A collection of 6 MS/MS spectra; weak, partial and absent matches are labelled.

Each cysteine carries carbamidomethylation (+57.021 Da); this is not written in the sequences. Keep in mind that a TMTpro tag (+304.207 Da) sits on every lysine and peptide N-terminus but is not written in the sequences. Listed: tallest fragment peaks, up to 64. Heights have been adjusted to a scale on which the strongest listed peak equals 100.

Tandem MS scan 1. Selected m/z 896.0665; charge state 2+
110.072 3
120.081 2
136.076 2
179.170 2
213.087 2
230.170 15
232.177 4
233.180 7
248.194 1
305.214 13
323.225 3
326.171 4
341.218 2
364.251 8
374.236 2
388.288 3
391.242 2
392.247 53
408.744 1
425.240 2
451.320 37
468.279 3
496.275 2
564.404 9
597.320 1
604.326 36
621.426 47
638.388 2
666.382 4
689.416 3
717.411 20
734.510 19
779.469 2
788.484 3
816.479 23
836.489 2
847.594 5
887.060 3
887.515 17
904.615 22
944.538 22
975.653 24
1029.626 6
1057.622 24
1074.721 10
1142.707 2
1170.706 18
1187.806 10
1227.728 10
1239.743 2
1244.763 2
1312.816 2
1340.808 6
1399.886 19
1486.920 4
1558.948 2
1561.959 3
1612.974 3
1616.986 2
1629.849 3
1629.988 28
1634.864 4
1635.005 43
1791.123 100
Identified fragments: none
Sequence: unidentified

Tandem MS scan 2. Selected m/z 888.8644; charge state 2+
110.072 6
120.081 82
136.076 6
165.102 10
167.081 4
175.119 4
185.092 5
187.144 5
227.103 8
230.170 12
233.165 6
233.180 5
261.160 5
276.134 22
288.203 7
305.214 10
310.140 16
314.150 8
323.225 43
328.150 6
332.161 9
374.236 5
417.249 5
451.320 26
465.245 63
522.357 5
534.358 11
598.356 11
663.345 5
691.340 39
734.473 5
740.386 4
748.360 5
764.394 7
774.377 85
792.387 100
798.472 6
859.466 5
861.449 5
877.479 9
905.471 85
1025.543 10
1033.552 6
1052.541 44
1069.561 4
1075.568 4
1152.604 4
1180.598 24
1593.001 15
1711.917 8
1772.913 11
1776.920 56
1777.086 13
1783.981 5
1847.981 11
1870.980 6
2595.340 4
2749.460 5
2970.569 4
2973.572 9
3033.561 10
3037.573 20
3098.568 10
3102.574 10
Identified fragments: none
Sequence: unknown

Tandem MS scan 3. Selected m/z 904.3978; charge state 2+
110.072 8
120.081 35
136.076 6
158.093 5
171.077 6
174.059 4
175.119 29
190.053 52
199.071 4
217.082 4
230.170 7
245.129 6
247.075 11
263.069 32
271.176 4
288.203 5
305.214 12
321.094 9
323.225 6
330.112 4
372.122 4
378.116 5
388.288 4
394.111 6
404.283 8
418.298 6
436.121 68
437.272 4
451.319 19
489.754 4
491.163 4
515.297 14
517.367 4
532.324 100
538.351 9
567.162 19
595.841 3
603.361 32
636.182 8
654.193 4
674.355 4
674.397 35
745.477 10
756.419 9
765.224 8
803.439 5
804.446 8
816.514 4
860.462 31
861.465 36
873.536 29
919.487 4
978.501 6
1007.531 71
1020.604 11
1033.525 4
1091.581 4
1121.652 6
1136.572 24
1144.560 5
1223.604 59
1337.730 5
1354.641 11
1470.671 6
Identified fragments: none
Sequence: not identified

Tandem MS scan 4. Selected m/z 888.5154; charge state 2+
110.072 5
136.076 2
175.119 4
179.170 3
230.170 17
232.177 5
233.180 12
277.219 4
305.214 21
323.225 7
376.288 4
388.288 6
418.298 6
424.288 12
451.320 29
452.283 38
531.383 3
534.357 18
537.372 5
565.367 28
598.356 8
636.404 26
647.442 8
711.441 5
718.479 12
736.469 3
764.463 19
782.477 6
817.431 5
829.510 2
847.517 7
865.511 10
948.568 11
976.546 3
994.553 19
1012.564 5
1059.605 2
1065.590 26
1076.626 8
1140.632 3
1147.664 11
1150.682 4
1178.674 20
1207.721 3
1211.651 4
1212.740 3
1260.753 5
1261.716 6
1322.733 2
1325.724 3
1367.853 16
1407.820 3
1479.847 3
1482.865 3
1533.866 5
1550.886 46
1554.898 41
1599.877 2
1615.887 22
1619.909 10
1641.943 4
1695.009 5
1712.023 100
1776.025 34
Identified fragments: none
Sequence: no confident match

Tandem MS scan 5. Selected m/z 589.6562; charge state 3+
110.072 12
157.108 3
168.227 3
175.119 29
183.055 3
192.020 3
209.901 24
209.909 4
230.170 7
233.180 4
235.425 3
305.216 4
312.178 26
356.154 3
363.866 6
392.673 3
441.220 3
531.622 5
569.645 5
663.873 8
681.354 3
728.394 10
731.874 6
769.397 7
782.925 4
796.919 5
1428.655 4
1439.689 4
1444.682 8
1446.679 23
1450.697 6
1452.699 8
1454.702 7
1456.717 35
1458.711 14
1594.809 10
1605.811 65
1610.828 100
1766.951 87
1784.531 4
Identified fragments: [(175.119, "y1"), (312.178, "y2"), (441.220, "y3"), (681.354, "y8++"), (663.873, "b6++"), (728.394, "b7++"), (796.919, "b8++"), (157.108, "y1-H2O"), (1766.951, "parent"), (110.072, "H immonium"), (305.216, "cleaved tag")]
Sequence: TTEEKEEHR
ID confidence: 0.70
Lower-ranked matches: none of these, 0.30

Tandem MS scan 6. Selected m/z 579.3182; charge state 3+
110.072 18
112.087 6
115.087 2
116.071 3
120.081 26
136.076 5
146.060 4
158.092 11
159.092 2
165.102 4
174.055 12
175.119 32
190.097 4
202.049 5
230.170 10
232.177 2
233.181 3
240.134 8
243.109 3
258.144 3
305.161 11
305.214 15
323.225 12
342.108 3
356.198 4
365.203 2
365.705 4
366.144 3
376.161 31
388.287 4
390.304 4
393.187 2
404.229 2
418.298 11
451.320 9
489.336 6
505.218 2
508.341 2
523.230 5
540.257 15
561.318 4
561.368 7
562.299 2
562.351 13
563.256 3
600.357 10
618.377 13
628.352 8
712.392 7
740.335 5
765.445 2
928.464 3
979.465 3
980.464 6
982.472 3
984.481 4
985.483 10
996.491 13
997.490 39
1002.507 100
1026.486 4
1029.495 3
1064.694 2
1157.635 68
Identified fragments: none
Sequence: no peptide assigned

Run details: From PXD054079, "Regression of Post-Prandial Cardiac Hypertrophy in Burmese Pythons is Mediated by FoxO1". Taxon: Python bivittatus. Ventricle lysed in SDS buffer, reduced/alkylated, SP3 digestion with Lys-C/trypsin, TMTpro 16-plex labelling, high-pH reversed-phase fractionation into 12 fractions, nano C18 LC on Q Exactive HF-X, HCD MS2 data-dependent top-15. The protein sample was treated with trypsin for digestion. The measurements were made on Q Exactive HF-X. Note that fragments of known charge are reported as if singly charged.